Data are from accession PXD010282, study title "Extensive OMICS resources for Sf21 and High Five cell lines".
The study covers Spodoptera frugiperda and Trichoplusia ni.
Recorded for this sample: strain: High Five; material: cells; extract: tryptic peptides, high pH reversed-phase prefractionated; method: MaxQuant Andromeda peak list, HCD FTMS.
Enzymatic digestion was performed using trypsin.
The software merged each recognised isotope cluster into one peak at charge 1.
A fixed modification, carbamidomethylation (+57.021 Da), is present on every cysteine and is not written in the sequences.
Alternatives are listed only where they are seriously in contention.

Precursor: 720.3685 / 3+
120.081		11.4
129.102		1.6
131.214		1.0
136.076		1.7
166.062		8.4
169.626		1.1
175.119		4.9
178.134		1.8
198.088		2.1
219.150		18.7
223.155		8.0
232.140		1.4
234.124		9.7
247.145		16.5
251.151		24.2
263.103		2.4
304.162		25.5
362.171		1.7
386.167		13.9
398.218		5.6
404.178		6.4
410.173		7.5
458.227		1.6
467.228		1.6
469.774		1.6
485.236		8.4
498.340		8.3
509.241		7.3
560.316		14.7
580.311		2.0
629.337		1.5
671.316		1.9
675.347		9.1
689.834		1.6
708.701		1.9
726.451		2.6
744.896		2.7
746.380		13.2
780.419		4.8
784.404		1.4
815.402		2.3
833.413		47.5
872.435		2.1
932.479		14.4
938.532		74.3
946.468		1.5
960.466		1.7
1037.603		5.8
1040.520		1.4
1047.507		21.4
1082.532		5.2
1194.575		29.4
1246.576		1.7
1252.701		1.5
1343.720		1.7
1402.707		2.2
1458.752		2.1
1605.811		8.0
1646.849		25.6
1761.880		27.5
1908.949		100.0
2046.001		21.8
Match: LHFDSAILYPALRENDER
Confidence: almost certain
Also possible: none close
Theoretical neutral mass: 2158.0807 Da; Explained intensity: 42%; Bonds covered: 9 of 17; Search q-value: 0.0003; Source protein: Glutathione S-transferase 1-like (LOC113499293, A0A7E5W5L7); Protein positions: 100-117; Species: Trichoplusia ni; Neutral mass: 2158.084 Da; Order taken from the database: L8-D16
Peak assignments: 1908.949 (y16+), 1761.880 (y15+), 1646.849 (y14+), 304.162 (y2+), 251.151 (b2+), 2046.001 (y17+), 120.081 (imm. F), 223.155 (a2+), 398.218 (b3+), 1082.532 (y9-NH3+), 175.119 (y1+), 780.419 (y13++), 744.896 (y12++), 263.103 (int(FD)), 872.435 (y15-H2O++), 671.316 (b6+), 136.076 (imm. Y), 946.468 (y16-NH3++), 784.404 (b7+)